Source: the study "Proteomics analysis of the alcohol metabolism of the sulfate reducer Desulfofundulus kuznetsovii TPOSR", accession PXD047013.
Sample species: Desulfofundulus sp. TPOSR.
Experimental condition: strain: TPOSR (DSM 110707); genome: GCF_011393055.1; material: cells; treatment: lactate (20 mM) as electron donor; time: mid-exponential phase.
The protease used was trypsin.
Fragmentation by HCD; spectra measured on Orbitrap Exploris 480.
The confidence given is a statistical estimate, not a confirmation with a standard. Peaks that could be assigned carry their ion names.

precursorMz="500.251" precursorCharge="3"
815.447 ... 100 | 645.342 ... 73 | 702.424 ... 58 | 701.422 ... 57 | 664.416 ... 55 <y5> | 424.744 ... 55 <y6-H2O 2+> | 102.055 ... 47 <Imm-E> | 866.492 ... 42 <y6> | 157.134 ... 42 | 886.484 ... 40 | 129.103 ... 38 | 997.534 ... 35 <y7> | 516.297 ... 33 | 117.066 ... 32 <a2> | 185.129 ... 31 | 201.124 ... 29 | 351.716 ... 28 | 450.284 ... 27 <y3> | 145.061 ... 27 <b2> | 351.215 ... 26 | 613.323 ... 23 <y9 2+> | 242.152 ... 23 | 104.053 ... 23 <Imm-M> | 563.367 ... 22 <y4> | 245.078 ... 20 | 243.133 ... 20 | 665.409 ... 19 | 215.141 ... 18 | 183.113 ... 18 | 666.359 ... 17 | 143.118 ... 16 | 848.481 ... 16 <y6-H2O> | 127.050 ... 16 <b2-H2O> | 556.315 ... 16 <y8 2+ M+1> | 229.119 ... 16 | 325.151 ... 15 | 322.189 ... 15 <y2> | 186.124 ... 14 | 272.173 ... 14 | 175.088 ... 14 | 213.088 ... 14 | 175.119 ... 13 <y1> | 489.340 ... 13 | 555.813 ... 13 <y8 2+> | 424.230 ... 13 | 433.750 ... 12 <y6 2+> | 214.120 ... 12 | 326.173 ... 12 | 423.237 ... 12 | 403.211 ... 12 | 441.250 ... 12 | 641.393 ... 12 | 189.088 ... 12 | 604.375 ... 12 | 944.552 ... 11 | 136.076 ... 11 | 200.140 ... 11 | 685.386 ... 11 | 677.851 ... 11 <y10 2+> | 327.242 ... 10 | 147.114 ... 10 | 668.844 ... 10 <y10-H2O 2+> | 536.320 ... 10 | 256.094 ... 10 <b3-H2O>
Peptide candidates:
- GSEDIMW[Oxidation]TIKFR (prob. 0.90)
- GSEDIM[Oxidation]WTIKFR (prob. 0.05)
Molecular formula: C67H103N17O20S
Share of listed intensity explained: 35%
Backbone bonds with an ion: 10 of 11
Observed mass: 1497.731 Da
Order not shown by the fragments: G1-S2